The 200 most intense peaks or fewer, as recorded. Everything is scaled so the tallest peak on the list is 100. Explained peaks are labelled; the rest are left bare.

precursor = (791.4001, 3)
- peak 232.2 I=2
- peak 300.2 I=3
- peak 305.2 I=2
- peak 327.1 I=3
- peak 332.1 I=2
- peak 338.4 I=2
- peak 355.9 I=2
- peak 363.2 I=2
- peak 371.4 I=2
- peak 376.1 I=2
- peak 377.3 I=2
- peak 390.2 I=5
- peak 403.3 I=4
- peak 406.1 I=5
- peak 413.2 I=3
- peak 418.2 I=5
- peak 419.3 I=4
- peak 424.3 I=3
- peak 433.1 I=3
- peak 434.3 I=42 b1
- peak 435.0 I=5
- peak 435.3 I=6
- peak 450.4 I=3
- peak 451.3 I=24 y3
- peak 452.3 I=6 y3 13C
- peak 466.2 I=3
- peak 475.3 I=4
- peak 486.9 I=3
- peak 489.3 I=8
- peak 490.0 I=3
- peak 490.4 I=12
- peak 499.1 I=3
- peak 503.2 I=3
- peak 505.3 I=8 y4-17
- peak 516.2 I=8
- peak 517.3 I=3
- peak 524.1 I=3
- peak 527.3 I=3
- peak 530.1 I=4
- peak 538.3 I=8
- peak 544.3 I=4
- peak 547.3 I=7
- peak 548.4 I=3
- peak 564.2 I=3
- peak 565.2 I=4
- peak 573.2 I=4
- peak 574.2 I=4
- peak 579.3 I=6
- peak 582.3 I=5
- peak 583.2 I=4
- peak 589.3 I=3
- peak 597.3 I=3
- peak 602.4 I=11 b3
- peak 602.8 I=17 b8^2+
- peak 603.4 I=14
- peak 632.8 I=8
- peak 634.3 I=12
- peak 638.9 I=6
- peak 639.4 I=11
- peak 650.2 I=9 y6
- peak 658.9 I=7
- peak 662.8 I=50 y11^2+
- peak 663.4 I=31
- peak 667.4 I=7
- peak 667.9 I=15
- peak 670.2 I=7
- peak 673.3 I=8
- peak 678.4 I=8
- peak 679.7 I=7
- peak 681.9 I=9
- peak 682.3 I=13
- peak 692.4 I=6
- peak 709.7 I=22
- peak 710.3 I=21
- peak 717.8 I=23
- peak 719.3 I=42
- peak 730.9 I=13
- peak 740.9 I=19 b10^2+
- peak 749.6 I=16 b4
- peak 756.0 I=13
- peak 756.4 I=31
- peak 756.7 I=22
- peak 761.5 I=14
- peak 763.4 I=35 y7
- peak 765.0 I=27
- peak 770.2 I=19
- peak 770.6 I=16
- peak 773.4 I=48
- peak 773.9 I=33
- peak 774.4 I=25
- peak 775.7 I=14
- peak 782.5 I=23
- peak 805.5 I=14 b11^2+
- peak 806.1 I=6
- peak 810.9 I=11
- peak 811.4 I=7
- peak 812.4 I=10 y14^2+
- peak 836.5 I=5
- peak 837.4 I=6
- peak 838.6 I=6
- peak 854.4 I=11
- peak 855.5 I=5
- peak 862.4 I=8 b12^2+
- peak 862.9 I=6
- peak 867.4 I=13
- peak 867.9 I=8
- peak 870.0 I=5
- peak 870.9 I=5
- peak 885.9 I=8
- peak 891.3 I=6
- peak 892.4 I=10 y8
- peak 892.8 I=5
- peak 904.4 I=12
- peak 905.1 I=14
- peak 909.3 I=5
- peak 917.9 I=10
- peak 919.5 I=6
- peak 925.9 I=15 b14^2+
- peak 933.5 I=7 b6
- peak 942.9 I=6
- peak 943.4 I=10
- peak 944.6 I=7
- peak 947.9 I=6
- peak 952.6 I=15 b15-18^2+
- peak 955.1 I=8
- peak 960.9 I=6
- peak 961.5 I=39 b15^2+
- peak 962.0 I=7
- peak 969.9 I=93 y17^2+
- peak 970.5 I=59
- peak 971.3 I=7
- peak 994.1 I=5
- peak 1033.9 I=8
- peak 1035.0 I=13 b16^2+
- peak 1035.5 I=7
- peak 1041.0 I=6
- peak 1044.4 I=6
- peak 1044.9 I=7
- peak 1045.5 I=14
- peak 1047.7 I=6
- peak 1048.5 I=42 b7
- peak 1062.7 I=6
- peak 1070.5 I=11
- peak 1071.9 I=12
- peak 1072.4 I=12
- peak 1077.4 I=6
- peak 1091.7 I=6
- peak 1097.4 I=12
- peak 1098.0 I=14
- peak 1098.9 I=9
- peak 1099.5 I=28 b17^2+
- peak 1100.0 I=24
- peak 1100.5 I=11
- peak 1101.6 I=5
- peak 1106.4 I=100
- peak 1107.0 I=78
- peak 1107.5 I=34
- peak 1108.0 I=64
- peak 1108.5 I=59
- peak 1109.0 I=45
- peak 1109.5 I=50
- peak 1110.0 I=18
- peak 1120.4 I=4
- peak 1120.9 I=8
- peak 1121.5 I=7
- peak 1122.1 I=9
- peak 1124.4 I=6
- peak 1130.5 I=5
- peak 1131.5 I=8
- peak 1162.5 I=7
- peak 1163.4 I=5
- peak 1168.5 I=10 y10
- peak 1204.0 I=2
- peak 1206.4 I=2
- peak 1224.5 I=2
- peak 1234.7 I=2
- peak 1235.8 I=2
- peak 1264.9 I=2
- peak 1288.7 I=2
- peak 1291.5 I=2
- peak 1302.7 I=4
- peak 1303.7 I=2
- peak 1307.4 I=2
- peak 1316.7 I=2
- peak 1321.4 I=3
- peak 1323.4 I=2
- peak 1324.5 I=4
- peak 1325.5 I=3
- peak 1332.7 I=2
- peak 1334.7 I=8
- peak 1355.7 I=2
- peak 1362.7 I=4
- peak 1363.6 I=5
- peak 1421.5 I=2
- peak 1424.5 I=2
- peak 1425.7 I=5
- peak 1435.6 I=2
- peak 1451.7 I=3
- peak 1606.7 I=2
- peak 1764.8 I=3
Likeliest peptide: (+304.21)-EPAFPSDRFEELGAAFER
Posterior probability: 99%
PTMs: a TMTpro tag on the N-terminus
Monoisotopic mass: 2371.1769 Da
Backbone bonds with an ion: 13 of 17
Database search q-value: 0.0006
Source protein: Putative aminoglycoside acetyltransferase (KY5_1848, A0A291Q5T8)
Species: Streptomyces formicae
Stretches of unproven order: P2-A3, P5-S6, F9-E10, G13-A14

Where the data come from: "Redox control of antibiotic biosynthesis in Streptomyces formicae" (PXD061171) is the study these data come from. The sample derives from Streptomyces formicae. Sample conditions: material: whole-cell biomass; medium: SFM agar; time: 5 days growth. The protein sample was treated with trypsin for digestion. The measurements used Orbitrap Eclipse as the mass spectrometer and CID for fragmentation. Fragment m/z values are accurate only to about 0.5.